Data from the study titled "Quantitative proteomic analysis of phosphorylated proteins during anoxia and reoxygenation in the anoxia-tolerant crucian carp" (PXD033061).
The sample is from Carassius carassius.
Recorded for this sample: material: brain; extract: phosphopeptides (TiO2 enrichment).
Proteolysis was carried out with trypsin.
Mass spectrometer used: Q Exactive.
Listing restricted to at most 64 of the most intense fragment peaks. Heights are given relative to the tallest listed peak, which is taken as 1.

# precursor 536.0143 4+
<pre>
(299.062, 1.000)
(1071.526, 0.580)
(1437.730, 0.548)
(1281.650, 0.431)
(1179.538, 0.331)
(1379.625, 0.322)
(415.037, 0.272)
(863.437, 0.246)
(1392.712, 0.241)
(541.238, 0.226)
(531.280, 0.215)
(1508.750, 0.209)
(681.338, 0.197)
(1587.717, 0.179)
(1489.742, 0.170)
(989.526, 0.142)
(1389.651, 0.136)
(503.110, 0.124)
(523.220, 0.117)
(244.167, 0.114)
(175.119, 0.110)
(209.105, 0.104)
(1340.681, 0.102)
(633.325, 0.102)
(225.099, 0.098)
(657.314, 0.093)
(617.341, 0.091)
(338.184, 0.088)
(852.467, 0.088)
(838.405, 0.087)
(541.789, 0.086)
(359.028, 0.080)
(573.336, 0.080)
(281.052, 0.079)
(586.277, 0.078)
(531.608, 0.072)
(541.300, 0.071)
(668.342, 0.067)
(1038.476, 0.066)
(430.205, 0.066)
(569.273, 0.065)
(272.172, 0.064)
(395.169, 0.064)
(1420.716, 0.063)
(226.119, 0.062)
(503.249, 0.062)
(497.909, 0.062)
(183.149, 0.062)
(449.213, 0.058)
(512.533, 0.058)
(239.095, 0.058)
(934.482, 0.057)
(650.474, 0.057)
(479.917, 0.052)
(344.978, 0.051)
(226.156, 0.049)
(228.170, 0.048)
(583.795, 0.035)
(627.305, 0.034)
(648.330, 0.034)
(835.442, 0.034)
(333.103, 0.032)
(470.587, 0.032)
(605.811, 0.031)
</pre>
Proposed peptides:
* HSSTQYPDVHHAIVNNHGK, fairly high, 90%
Modifications: none; Elemental formula: C92H137N31O29; Calculated monoisotopic mass: 2140.0198 Da; Explained intensity: 19%
Peak annotations:
569.273 y5
668.342 y6
852.467 y8
989.526 y9
1340.681 y12
1437.730 y13
479.917 y13+++
225.099 b2
541.238 b5
835.442 y8-NH3
1420.716 y13-NH3
395.169 b4-H2O
523.220 b5-H2O